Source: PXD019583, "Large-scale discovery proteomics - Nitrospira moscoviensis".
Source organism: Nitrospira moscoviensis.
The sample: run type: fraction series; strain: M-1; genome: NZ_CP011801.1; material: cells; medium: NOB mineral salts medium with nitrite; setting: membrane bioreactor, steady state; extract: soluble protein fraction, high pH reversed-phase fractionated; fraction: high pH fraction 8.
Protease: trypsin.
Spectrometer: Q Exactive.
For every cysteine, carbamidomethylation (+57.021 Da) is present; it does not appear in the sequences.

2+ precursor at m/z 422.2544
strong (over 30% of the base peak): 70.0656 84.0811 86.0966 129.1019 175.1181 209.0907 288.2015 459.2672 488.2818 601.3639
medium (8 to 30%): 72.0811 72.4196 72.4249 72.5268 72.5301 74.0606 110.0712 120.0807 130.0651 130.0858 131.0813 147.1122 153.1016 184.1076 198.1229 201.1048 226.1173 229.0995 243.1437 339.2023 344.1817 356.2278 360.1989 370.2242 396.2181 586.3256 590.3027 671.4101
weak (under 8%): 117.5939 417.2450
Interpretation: NKLAEIR (very high)
Elemental formula: C36H66N12O11 | Monoisotopic mass: 842.4974 Da | Share of listed intensity explained: 38% | Cleavages seen: 5 of 6 | Protein: Putative Tol-Pal system protein YbgF (NITMOv2_3693, A0A0K2GGJ8) | Precursor neutral mass: 842.494 Da
Peak identities:
- y1, 175.1181
- y2, 288.2015
- y3, 417.2450
- y4, 488.2818
- y5, 601.3639
- b2, 243.1437
- b3, 356.2278
- b2-NH3, 226.1173
- b3-NH3, 339.2023
- imm. K-NH3, 84.0811
- imm. L/I, 86.0966